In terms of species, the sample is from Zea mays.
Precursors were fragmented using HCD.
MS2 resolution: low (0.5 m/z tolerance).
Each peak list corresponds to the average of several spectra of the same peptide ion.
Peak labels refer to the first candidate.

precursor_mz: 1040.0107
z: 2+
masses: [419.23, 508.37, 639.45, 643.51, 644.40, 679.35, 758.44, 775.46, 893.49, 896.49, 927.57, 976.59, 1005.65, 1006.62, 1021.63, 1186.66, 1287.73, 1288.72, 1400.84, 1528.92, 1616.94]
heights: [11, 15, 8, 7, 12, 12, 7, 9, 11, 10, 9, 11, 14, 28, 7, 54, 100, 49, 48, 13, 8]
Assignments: y9 = 1186.66, y10 +T = 1287.73, y10²⁺ = 644.40, y11 +L = 1400.84, y12 +Q = 1528.92, b6 = 679.35, b8 +LT = 893.49, y4-NH3 = 508.37, y8-H2O = 1005.65, y8-NH3 = 1006.62, b7-NH3 = 775.46, y10 iso1 = 1288.72
Putative peptide: DFNSSQLTYQQELQHLK - 0.90
Calculated monoisotopic mass: 2078.0069 Da
Intensity explained: 82%
Backbone bonds with an ion: 4 of 16